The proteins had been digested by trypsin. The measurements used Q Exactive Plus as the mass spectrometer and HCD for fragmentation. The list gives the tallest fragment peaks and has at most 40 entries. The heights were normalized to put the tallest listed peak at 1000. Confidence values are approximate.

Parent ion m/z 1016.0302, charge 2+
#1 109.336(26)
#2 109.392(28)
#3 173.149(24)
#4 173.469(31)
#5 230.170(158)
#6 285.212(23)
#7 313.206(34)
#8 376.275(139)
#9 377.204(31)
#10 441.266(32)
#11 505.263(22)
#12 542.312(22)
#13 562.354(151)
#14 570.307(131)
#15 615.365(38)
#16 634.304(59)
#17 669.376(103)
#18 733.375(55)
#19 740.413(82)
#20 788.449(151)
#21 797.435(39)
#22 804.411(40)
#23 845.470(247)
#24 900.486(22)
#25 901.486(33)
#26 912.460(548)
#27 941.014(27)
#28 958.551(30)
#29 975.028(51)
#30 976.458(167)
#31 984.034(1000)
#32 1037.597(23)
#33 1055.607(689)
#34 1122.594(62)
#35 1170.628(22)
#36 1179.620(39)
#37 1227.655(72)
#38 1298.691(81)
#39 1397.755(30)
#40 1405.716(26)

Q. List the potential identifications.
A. [TMT6plex]-M[Oxidation]GAEVAGDPLGPEWK[TMT6plex] 99%

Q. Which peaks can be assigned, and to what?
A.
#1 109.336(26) unknown
#2 109.392(28) unknown
#3 173.149(24) unknown
#4 173.469(31) unknown
#5 230.170(158) cleaved tag
#6 285.212(23) unknown
#7 313.206(34) unknown
#8 376.275(139) y1
#9 377.204(31) b1
#10 441.266(32) b3-64
#11 505.263(22) b3
#12 542.312(22) unknown
#13 562.354(151) y2
#14 570.307(131) b4-64
#15 615.365(38) unknown
#16 634.304(59) b4
#17 669.376(103) b5-64
#18 733.375(55) b5
#19 740.413(82) b6-64
#20 788.449(151) y4
#21 797.435(39) b7-64
#22 804.411(40) b6
#23 845.470(247) y5
#24 900.486(22) unknown
#25 901.486(33) unknown
#26 912.460(548) b8-64
#27 941.014(27) unknown
#28 958.551(30) y6
#29 975.028(51) unknown
#30 976.458(167) b8
#31 984.034(1000) precursor-64^2
#32 1037.597(23) y7-18
#33 1055.607(689) y7
#34 1122.594(62) b10-64
#35 1170.628(22) y8
#36 1179.620(39) b11-64
#37 1227.655(72) y9
#38 1298.691(81) y10
#39 1397.755(30) y11
#40 1405.716(26) b13-64

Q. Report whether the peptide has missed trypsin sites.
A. No missed cleavages.

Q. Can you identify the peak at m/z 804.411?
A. At m/z 804.411: b6, corresponding to the first 6 residues (MGAEVA), charge 1+.

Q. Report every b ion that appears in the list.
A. b1, b3, b4, b5, b6 and b8.

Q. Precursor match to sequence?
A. theoretical_mz=1016.0347; error=-4.4 ppm.